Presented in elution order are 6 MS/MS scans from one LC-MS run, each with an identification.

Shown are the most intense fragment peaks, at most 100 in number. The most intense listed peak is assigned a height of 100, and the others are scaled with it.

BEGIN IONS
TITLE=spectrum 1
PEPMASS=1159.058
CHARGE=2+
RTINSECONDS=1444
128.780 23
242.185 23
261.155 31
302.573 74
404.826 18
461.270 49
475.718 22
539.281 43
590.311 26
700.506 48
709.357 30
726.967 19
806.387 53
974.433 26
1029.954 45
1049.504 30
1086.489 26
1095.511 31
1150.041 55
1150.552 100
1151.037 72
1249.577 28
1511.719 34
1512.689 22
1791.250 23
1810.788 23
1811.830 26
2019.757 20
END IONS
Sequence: LKQHSDAC[Carbamidomethyl]KAESGVSEESLNK
Posterior probability: 99%
Modified residues: carbamidomethylation on C8
Formula: C94H157N29O37S
Bonds covered: 10 of 20
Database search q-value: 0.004
Interpreted peaks: 1150.552 -> p-NH3 2+ | 1150.041 -> p-H2O 2+ | 806.387 -> y7 | 461.270 -> y4 | 1029.954 -> y19-NH3 2+ | 1511.719 -> b14 | 261.155 -> y2 | 709.357 -> b6 | 1049.504 -> y10 | 1249.577 -> y12 | 974.433 -> y18 2+ | 590.311 -> y5 | 242.185 -> b2 | 1810.788 -> y17

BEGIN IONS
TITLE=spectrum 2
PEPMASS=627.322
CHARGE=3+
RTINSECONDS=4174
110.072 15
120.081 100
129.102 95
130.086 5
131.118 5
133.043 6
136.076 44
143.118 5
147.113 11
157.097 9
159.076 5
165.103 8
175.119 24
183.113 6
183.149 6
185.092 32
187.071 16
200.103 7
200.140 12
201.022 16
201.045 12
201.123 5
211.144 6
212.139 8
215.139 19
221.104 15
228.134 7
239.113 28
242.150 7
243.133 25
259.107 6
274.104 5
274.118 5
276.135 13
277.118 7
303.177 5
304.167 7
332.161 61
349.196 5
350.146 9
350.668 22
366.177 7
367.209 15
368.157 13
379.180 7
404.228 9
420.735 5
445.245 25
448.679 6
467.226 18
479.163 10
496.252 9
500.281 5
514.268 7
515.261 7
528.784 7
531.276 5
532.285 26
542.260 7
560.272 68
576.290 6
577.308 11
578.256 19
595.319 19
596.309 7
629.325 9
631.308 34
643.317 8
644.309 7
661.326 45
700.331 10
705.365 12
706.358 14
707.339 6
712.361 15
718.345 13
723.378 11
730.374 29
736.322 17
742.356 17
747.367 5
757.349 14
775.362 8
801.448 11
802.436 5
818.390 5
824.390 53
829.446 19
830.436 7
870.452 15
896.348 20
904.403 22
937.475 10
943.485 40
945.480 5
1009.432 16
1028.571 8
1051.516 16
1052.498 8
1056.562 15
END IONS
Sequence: TRLEETVNLYEQTQR
Posterior probability: 99%
Modified residues: none
Formula: C79H130N24O29
Bonds covered: 11 of 14
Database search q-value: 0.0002
Protein's organism: Tenebrio molitor
Interpreted peaks: 824.390 -> y6 | 661.326 -> y5 | 136.076 -> Y immonium | 943.485 -> b8 | 730.374 -> b6 | 532.285 -> y4 | 175.119 -> y1 | 829.446 -> b7 | 1051.516 -> y8 | 712.361 -> b6-H2O | 1056.562 -> b9 | 801.448 -> a7 | 937.475 -> y7 | 404.228 -> y3 | 629.325 -> b5 | 1028.571 -> a9 | 643.317 -> y5-H2O | 528.784 -> b9 2+ | 514.268 -> y4-H2O | 515.261 -> y4-NH3 | 500.281 -> b4 | 303.177 -> y2

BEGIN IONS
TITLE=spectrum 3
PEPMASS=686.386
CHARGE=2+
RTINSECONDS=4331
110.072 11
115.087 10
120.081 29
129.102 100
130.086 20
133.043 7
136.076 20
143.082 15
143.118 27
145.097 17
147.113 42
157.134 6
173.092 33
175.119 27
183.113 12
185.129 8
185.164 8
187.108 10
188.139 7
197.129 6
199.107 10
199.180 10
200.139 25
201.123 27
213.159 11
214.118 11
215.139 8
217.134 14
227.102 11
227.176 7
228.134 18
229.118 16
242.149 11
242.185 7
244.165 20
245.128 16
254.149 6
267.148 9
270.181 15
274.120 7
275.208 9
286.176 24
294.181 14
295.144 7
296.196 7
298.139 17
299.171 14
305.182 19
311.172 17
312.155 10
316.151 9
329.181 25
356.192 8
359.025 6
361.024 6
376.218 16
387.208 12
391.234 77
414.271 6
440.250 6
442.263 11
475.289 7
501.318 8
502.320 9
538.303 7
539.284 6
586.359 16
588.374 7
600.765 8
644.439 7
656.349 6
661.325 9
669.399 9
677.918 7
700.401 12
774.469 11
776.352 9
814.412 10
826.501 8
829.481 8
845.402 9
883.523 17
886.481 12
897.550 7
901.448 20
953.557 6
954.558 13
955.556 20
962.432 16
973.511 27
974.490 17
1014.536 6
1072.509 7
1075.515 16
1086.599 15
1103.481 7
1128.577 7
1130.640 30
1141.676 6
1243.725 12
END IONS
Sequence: TALLSWNPVDKK
Posterior probability: 99%
Modified residues: none
Formula: C63H102N16O18
Bonds covered: 8 of 11
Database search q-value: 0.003
Protein's organism: Tenebrio molitor
Interpreted peaks: 129.102 -> y1-H2O | 147.113 -> y1 | 173.092 -> b2 | 973.511 -> y8 | 286.176 -> b3 | 130.086 -> y1-NH3 | 145.097 -> a2 | 586.359 -> y5 | 1086.599 -> y9 | 700.401 -> y6 | 886.481 -> y7 | 275.208 -> y2
Likely co-fragmented peptide: KLGGEISVLVAGTK [z=2] - 242.185 -> b2 | 305.182 -> y3 | 376.218 -> y4 | 475.289 -> y5 | 588.374 -> y6 | 774.469 -> y8 | 1130.640 -> y12 | 1243.725 -> y13

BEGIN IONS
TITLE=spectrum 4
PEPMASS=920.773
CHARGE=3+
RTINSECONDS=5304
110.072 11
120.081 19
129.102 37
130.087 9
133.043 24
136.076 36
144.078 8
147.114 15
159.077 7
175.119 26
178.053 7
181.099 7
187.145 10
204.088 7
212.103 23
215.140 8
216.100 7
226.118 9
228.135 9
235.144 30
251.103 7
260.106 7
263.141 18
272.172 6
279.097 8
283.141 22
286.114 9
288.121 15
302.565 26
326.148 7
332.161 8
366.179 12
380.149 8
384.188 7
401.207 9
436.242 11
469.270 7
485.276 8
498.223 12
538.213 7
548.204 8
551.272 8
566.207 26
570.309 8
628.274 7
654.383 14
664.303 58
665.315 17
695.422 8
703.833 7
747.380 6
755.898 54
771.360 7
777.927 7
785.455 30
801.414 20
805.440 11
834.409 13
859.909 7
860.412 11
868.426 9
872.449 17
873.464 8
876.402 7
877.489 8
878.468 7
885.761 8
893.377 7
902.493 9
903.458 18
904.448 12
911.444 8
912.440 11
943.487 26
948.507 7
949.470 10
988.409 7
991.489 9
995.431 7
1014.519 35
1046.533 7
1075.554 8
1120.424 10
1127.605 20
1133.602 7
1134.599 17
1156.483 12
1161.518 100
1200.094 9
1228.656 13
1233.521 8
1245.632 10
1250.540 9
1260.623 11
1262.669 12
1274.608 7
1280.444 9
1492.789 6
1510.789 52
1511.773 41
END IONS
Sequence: VYC[Carbamidomethyl]GPNNSC[Carbamidomethyl]VVPNATLAAAHLDTSTK
Posterior probability: 90%
Modified residues: carbamidomethylation on C3 and carbamidomethylation on C9
Formula: C116H186N34O40S2
Bonds covered: 12 of 25
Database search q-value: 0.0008
Protein's organism: Tenebrio molitor
Interpreted peaks: 755.898 -> y15 2+ | 1510.789 -> y15 | 129.102 -> y1-H2O | 136.076 -> Y immonium | 1014.519 -> y10 | 235.144 -> a2 | 943.487 -> y9 | 133.043 -> C(cam) immonium | 283.141 -> int(PNA) | 801.414 -> y7 | 1127.605 -> y11 | 263.141 -> b2 | 872.449 -> y8 | 147.114 -> y1 | 1228.656 -> y12 | 366.179 -> int(HLD) | 805.440 -> y16 2+ | 436.242 -> y4 | 110.072 -> H immonium | 1250.540 -> b11 | 130.087 -> y1-NH3 | 401.207 -> y7 2+ | 551.272 -> y5 | 326.148 -> int(PNN) | 384.188 -> int(PNAT) | 747.380 -> y15-NH3 2+ | 1492.789 -> y15-H2O

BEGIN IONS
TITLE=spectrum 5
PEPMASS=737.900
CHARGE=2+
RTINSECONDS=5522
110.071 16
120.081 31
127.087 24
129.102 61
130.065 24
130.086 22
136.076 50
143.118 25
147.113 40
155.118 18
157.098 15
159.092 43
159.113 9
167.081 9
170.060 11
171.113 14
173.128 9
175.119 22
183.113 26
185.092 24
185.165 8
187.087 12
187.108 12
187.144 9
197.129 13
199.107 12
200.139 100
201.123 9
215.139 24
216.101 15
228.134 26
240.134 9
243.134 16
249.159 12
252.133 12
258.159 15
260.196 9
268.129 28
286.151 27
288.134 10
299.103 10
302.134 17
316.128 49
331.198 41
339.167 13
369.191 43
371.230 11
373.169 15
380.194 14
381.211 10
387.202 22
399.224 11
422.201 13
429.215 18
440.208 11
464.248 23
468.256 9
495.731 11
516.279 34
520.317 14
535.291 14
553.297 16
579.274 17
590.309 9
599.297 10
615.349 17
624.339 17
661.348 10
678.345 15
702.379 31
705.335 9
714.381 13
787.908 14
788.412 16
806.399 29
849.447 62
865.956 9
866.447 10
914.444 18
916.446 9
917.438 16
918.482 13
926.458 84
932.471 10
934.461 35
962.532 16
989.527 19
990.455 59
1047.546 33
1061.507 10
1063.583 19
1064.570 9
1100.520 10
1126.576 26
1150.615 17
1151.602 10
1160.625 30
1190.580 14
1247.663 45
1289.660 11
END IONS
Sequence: NLPSTIFSVGGAPSK
Posterior probability: 99%
Modified residues: none
Formula: C66H107N17O21
Bonds covered: 10 of 14
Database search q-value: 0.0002
Protein's organism: Tenebrio molitor
Interpreted peaks: 200.139 -> a2 | 849.447 -> y9 | 129.102 -> y1-H2O | 1247.663 -> y13 | 331.198 -> y3 | 147.113 -> y1 | 516.279 -> y6 | 120.081 -> F immonium | 702.379 -> y8 | 228.134 -> b2 | 130.086 -> y1-NH3 | 1063.583 -> y11 | 615.349 -> y7 | 624.339 -> y13 2+ | 1150.615 -> y12 | 962.532 -> y10 | 399.224 -> int(LPST)

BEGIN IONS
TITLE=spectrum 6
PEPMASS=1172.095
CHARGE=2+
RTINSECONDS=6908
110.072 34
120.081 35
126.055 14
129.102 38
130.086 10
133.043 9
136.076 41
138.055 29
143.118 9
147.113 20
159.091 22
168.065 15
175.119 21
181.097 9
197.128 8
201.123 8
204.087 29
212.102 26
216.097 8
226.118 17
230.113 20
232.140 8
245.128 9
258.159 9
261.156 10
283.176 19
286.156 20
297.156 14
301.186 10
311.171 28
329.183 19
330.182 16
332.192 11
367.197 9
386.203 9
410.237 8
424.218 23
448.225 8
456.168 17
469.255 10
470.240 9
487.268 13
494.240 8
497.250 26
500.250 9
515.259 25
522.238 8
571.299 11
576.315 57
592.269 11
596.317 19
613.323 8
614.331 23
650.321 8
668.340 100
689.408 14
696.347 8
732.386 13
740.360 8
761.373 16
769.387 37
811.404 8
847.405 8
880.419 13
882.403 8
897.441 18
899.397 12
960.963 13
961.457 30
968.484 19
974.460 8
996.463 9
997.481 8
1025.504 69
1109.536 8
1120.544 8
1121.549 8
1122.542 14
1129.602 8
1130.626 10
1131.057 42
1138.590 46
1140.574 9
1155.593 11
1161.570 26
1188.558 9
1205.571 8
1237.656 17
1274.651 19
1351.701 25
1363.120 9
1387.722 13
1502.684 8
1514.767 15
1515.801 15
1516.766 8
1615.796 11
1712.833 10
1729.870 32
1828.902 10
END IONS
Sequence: AGTVWVNTYNVLGAQTPFGGYK
Posterior probability: 99%
Modified residues: none
Formula: C109H159N27O31
Bonds covered: 17 of 21
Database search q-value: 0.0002
Protein's organism: Tenebrio molitor
Interpreted peaks: 668.340 -> y6 | 1025.504 -> y10 | 1138.590 -> y11 | 136.076 -> Y immonium | 129.102 -> y1-H2O | 769.387 -> y7 | 120.081 -> F immonium | 1729.870 -> y16 | 311.171 -> b4-H2O | 212.102 -> b3-H2O | 497.250 -> b5-H2O | 515.259 -> b5 | 1351.701 -> y13 | 614.331 -> b6 | 424.218 -> y4 | 159.091 -> W immonium | 230.113 -> b3 | 147.113 -> y1 | 286.156 -> int(VW) | 329.183 -> b4 | 596.317 -> b6-H2O | 968.484 -> y9 | 897.441 -> y8 | 1237.656 -> y12 | 1514.767 -> y14 | 487.268 -> a5 | 880.419 -> y8-NH3 | 1615.796 -> y15 | 1712.833 -> y16-NH3 | 301.186 -> a4 | 130.086 -> y1-NH3 | 1828.902 -> y17 | 1188.558 -> b11-NH3 | 245.128 -> int(PF) | 258.159 -> int(VW-CO) | 367.197 -> y3 | 201.123 -> int(TV) | 1121.549 -> y11-NH3 | 811.404 -> b8-H2O | 216.097 -> int(NT)
Likely co-fragmented peptide: ATNVNIVDKLISLGGDNC[Carbamidomethyl]IIGR [z=2] - 175.119 -> y1 | 232.140 -> y2 | 386.203 -> b4 | 500.250 -> b5 | 732.386 -> y6 | 847.405 -> y7 | 961.457 -> y9 | 1161.570 -> y11 | 1274.651 -> y12

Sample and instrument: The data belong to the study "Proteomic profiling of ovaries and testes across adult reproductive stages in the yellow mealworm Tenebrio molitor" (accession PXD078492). Material from Tenebrio molitor was analysed. The study profiles the proteomes of adult yellow mealworm gonads to follow reproductive ageing. Ovaries and testes were taken from one eclosion cohort at 1, 20 and 50 days after eclosion: newly emerged adults, peak oviposition and post-peak. Sample details: material: ovary; time: 1 days post-eclosion. Peptides were produced with trypsin as the protease. MS/MS on Q Exactive HF, fragmentation by HCD.